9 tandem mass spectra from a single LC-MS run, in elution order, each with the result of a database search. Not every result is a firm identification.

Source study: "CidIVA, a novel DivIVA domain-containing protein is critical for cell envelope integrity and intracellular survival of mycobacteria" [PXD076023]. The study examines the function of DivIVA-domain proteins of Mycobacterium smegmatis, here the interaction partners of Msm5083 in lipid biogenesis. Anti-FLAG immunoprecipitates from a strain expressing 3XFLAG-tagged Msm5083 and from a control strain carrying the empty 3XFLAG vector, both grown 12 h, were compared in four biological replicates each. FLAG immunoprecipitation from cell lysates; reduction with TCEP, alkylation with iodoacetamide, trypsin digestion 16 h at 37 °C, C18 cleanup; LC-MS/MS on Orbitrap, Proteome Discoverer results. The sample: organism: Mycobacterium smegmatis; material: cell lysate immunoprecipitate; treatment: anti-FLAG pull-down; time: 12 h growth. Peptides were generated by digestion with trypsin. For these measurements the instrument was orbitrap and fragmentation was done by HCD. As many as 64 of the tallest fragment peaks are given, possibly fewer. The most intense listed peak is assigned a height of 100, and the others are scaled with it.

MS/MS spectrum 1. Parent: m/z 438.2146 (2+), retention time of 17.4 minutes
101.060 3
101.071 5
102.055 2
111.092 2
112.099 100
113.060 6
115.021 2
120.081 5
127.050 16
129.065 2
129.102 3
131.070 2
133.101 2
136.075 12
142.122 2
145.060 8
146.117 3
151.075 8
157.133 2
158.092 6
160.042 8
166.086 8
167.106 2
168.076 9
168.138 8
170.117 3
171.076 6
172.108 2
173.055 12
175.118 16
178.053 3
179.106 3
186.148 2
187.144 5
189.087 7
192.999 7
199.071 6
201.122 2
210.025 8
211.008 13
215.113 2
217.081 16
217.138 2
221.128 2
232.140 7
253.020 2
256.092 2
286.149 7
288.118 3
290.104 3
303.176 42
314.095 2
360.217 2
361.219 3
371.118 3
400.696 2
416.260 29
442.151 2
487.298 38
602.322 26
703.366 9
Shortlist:
#1 GDTDAIAGR (prob. 99%)
Peak identities:
101.060 3 unknown
101.071 5 internal AG-CO
102.055 2 unknown
111.092 2 unknown
112.099 100 unknown
113.060 6 unknown
115.021 2 unknown
120.081 5 unknown
127.050 16 unknown
129.065 2 internal AG
129.102 3 unknown
131.070 2 unknown
133.101 2 unknown
136.075 12 unknown
142.122 2 unknown
145.060 8 a2
146.117 3 unknown
151.075 8 unknown
157.133 2 unknown
158.092 6 y1-NH3
160.042 8 unknown
166.086 8 unknown
167.106 2 unknown
168.076 9 unknown
168.138 8 unknown
170.117 3 unknown
171.076 6 unknown
172.108 2 unknown
173.055 12 b2
175.118 16 y1
178.053 3 unknown
179.106 3 unknown
186.148 2 unknown
187.144 5 unknown
189.087 7 internal DT-CO
192.999 7 unknown
199.071 6 internal DT-H2O
201.122 2 unknown
210.025 8 unknown
211.008 13 unknown
215.113 2 y2-NH3
217.081 16 internal DT
217.138 2 unknown
221.128 2 unknown
232.140 7 y2
253.020 2 unknown
256.092 2 b3-H2O
286.149 7 y3-NH3
288.118 3 internal TDA
290.104 3 unknown
303.176 42 y3
314.095 2 unknown
360.217 2 unknown
361.219 3 unknown
371.118 3 b4-H2O
400.696 2 y8-H2O²⁺
416.260 29 y4
442.151 2 b5-H2O
487.298 38 y5
602.322 26 y6
703.366 9 y7

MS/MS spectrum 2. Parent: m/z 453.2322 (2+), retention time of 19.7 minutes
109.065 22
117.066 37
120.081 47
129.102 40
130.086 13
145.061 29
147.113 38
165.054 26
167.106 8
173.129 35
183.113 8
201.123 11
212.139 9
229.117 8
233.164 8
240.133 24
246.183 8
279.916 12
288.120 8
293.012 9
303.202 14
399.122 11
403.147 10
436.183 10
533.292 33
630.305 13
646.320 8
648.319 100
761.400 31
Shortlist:
#1 GSLDTQ[Deamidated]GVK (prob. 98%)
Peak identities:
109.065 22 unknown
117.066 37 a2
120.081 47 unknown
129.102 40 y1-H2O
130.086 13 y1-NH3
145.061 29 b2
147.113 38 y1
165.054 26 unknown
167.106 8 unknown
173.129 35 internal SL-CO
183.113 8 internal SL-H2O
201.123 11 internal SL
212.139 9 unknown
229.117 8 internal LD
233.164 8 unknown
240.133 24 b3-H2O
246.183 8 y2
279.916 12 unknown
288.120 8 internal TQ[Deamidated]G
293.012 9 unknown
303.202 14 y3
399.122 11 unknown
403.147 10 internal DTQ[Deamidated]G
436.183 10 unknown
533.292 33 y5
630.305 13 y6-H2O
646.320 8 unknown
648.319 100 y6
761.400 31 y7

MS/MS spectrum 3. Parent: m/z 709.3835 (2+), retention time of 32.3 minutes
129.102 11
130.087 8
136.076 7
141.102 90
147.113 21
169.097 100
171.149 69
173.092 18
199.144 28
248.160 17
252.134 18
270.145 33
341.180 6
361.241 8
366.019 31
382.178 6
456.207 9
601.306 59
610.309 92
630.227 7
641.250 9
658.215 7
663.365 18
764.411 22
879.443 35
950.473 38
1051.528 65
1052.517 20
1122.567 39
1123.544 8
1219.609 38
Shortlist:
#1 VVPATADTSSQLTK (prob. 99%)
Peak identities:
129.102 11 y1-H2O
130.087 8 y1-NH3
136.076 7 unknown
141.102 90 internal PA-CO
147.113 21 y1
169.097 100 internal PA
171.149 69 a2
173.092 18 internal AT
199.144 28 b2
248.160 17 y2
252.134 18 internal PAT-H2O
270.145 33 internal PAT
341.180 6 internal PATA
361.241 8 y3
366.019 31 unknown
382.178 6 unknown
456.207 9 internal PATAD
601.306 59 y12-H2O²⁺
610.309 92 y12²⁺
630.227 7 unknown
641.250 9 unknown
658.215 7 unknown
663.365 18 y6
764.411 22 y7
879.443 35 y8
950.473 38 y9
1051.528 65 y10
1052.517 20 unknown
1122.567 39 y11
1123.544 8 unknown
1219.609 38 y12

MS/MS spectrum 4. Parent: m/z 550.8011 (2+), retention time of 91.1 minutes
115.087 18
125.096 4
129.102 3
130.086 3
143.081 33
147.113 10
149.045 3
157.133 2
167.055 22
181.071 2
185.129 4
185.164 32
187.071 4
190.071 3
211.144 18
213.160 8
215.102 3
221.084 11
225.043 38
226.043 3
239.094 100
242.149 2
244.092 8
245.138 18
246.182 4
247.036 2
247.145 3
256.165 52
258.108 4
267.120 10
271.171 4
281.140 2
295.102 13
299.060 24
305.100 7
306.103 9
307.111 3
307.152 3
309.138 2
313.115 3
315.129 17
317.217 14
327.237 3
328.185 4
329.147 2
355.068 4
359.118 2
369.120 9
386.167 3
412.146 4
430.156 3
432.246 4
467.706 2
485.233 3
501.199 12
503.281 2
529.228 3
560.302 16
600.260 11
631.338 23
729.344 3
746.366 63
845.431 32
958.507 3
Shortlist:
#1 AALVDAGADAVK (prob. 99%)
Peak identities:
115.087 18 a2
125.096 4 unknown
129.102 3 y1-H2O
130.086 3 y1-NH3
143.081 33 b2
147.113 10 y1
149.045 3 unknown
157.133 2 unknown
167.055 22 unknown
181.071 2 unknown
185.129 4 unknown
185.164 32 unknown
187.071 4 unknown
190.071 3 unknown
211.144 18 unknown
213.160 8 unknown
215.102 3 unknown
221.084 11 unknown
225.043 38 unknown
226.043 3 unknown
239.094 100 unknown
242.149 2 unknown
244.092 8 internal DAG
245.138 18 unknown
246.182 4 y2
247.036 2 unknown
247.145 3 unknown
256.165 52 b3
258.108 4 internal ADA
267.120 10 unknown
271.171 4 unknown
281.140 2 unknown
295.102 13 unknown
299.060 24 unknown
305.100 7 unknown
306.103 9 unknown
307.111 3 unknown
307.152 3 unknown
309.138 2 unknown
313.115 3 unknown
315.129 17 internal DAGA
317.217 14 y3
327.237 3 unknown
328.185 4 internal LVD
329.147 2 unknown
355.068 4 unknown
359.118 2 unknown
369.120 9 unknown
386.167 3 unknown
412.146 4 unknown
430.156 3 unknown
432.246 4 y4
467.706 2 unknown
485.233 3 unknown
501.199 12 unknown
503.281 2 y5
529.228 3 unknown
560.302 16 y6
600.260 11 unknown
631.338 23 y7
729.344 3 y8-NH3
746.366 63 y8
845.431 32 y9
958.507 3 y10

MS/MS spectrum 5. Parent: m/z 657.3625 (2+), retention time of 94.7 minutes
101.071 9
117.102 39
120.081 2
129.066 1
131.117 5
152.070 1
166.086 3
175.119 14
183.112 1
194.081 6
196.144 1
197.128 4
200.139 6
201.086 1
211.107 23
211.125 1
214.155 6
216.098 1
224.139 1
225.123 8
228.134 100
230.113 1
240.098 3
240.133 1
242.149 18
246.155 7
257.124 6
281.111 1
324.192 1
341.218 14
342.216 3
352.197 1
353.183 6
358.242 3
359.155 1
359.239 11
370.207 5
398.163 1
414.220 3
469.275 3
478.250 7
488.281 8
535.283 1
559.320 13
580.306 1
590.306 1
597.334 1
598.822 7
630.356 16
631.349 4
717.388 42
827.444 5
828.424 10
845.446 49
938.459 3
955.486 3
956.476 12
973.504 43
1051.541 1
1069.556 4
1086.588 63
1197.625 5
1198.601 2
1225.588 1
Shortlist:
#1 NLLQQATAIADR (prob. 90%)
Peak identities:
101.071 9 immonium Q
117.102 39 unknown
120.081 2 unknown
129.066 1 unknown
131.117 5 unknown
152.070 1 unknown
166.086 3 unknown
175.119 14 y1
183.112 1 unknown
194.081 6 unknown
196.144 1 unknown
197.128 4 unknown
200.139 6 a2
201.086 1 unknown
211.107 23 b2-NH3
211.125 1 unknown
214.155 6 internal LQ-CO
216.098 1 unknown
224.139 1 unknown
225.123 8 unknown
228.134 100 b2
230.113 1 unknown
240.098 3 unknown
240.133 1 unknown
242.149 18 internal LQ
246.155 7 unknown
257.124 6 internal QQ
281.111 1 unknown
324.192 1 b3-NH3
341.218 14 b3
342.216 3 unknown
352.197 1 unknown
353.183 6 unknown
358.242 3 unknown
359.155 1 unknown
359.239 11 unknown
370.207 5 internal LQQ
398.163 1 unknown
414.220 3 y8-H2O²⁺
469.275 3 b4
478.250 7 y9-H2O²⁺
488.281 8 unknown
535.283 1 y10-NH3²⁺
559.320 13 unknown
580.306 1 b5-NH3
590.306 1 unknown
597.334 1 b5
598.822 7 unknown
630.356 16 unknown
631.349 4 unknown
717.388 42 y7
827.444 5 unknown
828.424 10 y8-NH3
845.446 49 y8
938.459 3 unknown
955.486 3 y9-H2O
956.476 12 y9-NH3
973.504 43 y9
1051.541 1 unknown
1069.556 4 y10-NH3
1086.588 63 y10
1197.625 5 unknown
1198.601 2 unknown
1225.588 1 unknown

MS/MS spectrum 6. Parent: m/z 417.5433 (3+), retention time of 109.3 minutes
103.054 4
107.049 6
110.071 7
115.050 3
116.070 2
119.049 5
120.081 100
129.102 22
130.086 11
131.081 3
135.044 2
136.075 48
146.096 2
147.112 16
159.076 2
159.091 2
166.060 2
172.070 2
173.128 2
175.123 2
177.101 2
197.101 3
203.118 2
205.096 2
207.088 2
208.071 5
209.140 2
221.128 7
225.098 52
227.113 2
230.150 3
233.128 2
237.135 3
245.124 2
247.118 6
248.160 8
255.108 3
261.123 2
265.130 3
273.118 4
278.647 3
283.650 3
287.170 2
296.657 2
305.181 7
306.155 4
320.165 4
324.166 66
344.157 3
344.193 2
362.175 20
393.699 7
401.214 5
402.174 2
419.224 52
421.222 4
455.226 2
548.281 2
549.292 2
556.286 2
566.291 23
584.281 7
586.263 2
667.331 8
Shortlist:
#1 SHVPYTFGGGTK (prob. 99%)
Peak identities:
103.054 4 unknown
107.049 6 unknown
110.071 7 immonium H
115.050 3 internal GG
116.070 2 y2-NH3²⁺
119.049 5 unknown
120.081 100 immonium F
129.102 22 y1-H2O
130.086 11 y1-NH3
131.081 3 internal GT-CO
135.044 2 unknown
136.075 48 immonium Y
146.096 2 unknown
147.112 16 y1
159.076 2 internal GT
159.091 2 unknown
166.060 2 unknown
172.070 2 internal GGG
173.128 2 unknown
175.123 2 unknown
177.101 2 internal FG-CO
197.101 3 a2
203.118 2 unknown
205.096 2 internal FG
207.088 2 b2-H2O
208.071 5 unknown
209.140 2 internal HV-CO
221.128 7 unknown
225.098 52 b2
227.113 2 unknown
230.150 3 y2-H2O
233.128 2 internal PY-CO
237.135 3 internal HV
245.124 2 unknown
247.118 6 unknown
248.160 8 y2
255.108 3 unknown
261.123 2 internal PY
265.130 3 unknown
273.118 4 internal GGGT
278.647 3 unknown
283.650 3 y6²⁺
287.170 2 y3-H2O
296.657 2 unknown
305.181 7 y3
306.155 4 b3-H2O
320.165 4 unknown
324.166 66 b3
344.157 3 unknown
344.193 2 y4-H2O
362.175 20 unknown
393.699 7 unknown
401.214 5 y5-H2O
402.174 2 unknown
419.224 52 y5
421.222 4 b4
455.226 2 y9-H2O²⁺
548.281 2 y6-H2O
549.292 2 unknown
556.286 2 a5
566.291 23 y6
584.281 7 b5
586.263 2 unknown
667.331 8 unknown

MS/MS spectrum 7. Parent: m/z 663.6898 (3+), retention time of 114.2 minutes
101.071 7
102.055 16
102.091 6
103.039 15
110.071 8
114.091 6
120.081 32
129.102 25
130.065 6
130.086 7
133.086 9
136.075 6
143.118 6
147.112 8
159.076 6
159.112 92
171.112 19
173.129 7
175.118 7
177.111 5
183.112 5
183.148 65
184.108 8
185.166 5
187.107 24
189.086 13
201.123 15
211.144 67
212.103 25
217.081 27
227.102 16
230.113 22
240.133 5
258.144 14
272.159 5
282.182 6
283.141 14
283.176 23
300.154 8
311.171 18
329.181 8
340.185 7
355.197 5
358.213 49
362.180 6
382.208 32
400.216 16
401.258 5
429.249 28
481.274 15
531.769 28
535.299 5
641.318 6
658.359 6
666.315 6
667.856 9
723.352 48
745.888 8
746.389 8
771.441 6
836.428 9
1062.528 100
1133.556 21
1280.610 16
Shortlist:
#1 AGTVAVPLFAPELPGH[Carbamidomethyl]AER (prob. 65%)
#2 AGTVAVPLFAPELPGHAE[Carbamidomethyl]R (prob. 5%)
These differ only in where the modification sits.
Peak identities for the first candidate:
101.071 7 a2
102.055 16 immonium E
102.091 6 unknown
103.039 15 unknown
110.071 8 immonium H
114.091 6 unknown
120.081 32 immonium F
129.102 25 unknown
130.065 6 unknown
130.086 7 unknown
133.086 9 unknown
136.075 6 unknown
143.118 6 unknown
147.112 8 unknown
159.076 6 unknown
159.112 92 unknown
171.112 19 unknown
173.129 7 unknown
175.118 7 y1
177.111 5 unknown
183.112 5 unknown
183.148 65 unknown
184.108 8 unknown
185.166 5 unknown
187.107 24 unknown
189.086 13 unknown
201.123 15 unknown
211.144 67 unknown
212.103 25 b3-H2O
217.081 27 unknown
227.102 16 unknown
230.113 22 b3
240.133 5 internal GTV-H2O
258.144 14 internal GTV
272.159 5 internal TVA
282.182 6 unknown
283.141 14 unknown
283.176 23 unknown
300.154 8 unknown
311.171 18 b4-H2O
329.181 8 b4
340.185 7 internal PEL
355.197 5 unknown
358.213 49 internal PLF
362.180 6 y6²⁺
382.208 32 b5-H2O
400.216 16 b5
401.258 5 unknown
429.249 28 internal PLFA
481.274 15 b6-H2O
531.769 28 y9²⁺
535.299 5 unknown
641.318 6 unknown
658.359 6 unknown
666.315 6 unknown
667.856 9 unknown
723.352 48 y6
745.888 8 y13²⁺
746.389 8 y13²⁺ isotope
771.441 6 unknown
836.428 9 y7
1062.528 100 y9
1133.556 21 y10
1280.610 16 unknown

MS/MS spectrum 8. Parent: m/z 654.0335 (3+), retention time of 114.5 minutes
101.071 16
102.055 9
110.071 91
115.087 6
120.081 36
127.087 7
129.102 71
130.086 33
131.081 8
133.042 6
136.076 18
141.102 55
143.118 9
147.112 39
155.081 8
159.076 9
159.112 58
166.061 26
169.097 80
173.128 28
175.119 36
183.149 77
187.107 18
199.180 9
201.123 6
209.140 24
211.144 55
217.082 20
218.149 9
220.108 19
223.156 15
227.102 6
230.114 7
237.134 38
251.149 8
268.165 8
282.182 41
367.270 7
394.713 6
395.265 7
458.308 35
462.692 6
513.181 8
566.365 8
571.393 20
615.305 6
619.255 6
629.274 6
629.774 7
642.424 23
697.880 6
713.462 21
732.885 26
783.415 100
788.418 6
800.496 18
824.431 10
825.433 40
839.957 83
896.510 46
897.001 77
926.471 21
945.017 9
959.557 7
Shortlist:
#1 APLITAQEGVSASAALGLLR with a sodium ion in place of a proton (+21.982 Da); the site is not settled (prob. 90%)
Peak identities:
101.071 16 immonium Q
102.055 9 unknown
110.071 91 unknown
115.087 6 unknown
120.081 36 unknown
127.087 7 unknown
129.102 71 unknown
130.086 33 unknown
131.081 8 unknown
133.042 6 unknown
136.076 18 unknown
141.102 55 a2
143.118 9 unknown
147.112 39 unknown
155.081 8 unknown
159.076 9 unknown
159.112 58 unknown
166.061 26 unknown
169.097 80 b2
173.128 28 unknown
175.119 36 y1
183.149 77 unknown
187.107 18 unknown
199.180 9 unknown
201.123 6 unknown
209.140 24 unknown
211.144 55 unknown
217.082 20 unknown
218.149 9 unknown
220.108 19 unknown
223.156 15 unknown
227.102 6 unknown
230.114 7 internal ASA
237.134 38 unknown
251.149 8 unknown
268.165 8 unknown
282.182 41 b3
367.270 7 a4
394.713 6 unknown
395.265 7 b4
458.308 35 y4
462.692 6 unknown
513.181 8 unknown
566.365 8 unknown
571.393 20 y5
615.305 6 unknown
619.255 6 unknown
629.274 6 unknown
629.774 7 unknown
642.424 23 y6
697.880 6 unknown
713.462 21 y7
732.885 26 y15²⁺
783.415 100 y16²⁺
788.418 6 unknown
800.496 18 y8
824.431 10 unknown
825.433 40 unknown
839.957 83 y17²⁺
896.510 46 y18²⁺
897.001 77 unknown
926.471 21 unknown
945.017 9 y19²⁺
959.557 7 unknown

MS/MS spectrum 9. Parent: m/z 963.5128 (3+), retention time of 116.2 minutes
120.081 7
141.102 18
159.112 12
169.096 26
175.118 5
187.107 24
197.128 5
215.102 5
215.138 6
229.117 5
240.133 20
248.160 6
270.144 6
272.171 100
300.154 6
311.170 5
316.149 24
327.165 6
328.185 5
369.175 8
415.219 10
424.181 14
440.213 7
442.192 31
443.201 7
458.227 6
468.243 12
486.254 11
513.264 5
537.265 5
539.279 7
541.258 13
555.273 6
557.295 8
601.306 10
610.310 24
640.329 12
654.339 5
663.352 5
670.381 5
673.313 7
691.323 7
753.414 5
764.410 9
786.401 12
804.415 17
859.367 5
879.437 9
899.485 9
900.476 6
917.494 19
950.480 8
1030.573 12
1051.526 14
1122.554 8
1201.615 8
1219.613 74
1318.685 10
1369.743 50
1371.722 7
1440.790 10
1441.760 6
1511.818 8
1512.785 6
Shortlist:
#1 LTFDDVLLLPAASDVVPATADTSSQLTK (prob. 90%)
Peak identities:
120.081 7 immonium F
141.102 18 unknown
159.112 12 unknown
169.096 26 unknown
175.118 5 unknown
187.107 24 unknown
197.128 5 b2-H2O
215.102 5 unknown
215.138 6 b2
229.117 5 unknown
240.133 20 internal PAA
248.160 6 y2
270.144 6 internal PAT
272.171 100 unknown
300.154 6 unknown
311.170 5 unknown
316.149 24 unknown
327.165 6 internal PAAS
328.185 5 internal DVL
369.175 8 unknown
415.219 10 unknown
424.181 14 unknown
440.213 7 unknown
442.192 31 internal PAASD
443.201 7 unknown
458.227 6 unknown
468.243 12 unknown
486.254 11 unknown
513.264 5 unknown
537.265 5 unknown
539.279 7 unknown
541.258 13 internal PAASDV
555.273 6 unknown
557.295 8 unknown
601.306 10 y12-H2O²⁺
610.310 24 y12²⁺
640.329 12 unknown
654.339 5 unknown
663.352 5 unknown
670.381 5 unknown
673.313 7 b6-H2O
691.323 7 b6
753.414 5 unknown
764.410 9 y7
786.401 12 b7-H2O
804.415 17 b7
859.367 5 unknown
879.437 9 y8
899.485 9 b8-H2O
900.476 6 unknown
917.494 19 b8
950.480 8 y9
1030.573 12 b9
1051.526 14 y10
1122.554 8 y11
1201.615 8 y12-H2O
1219.613 74 y12
1318.685 10 y13
1369.743 50 unknown
1371.722 7 unknown
1440.790 10 unknown
1441.760 6 unknown
1511.818 8 unknown
1512.785 6 unknown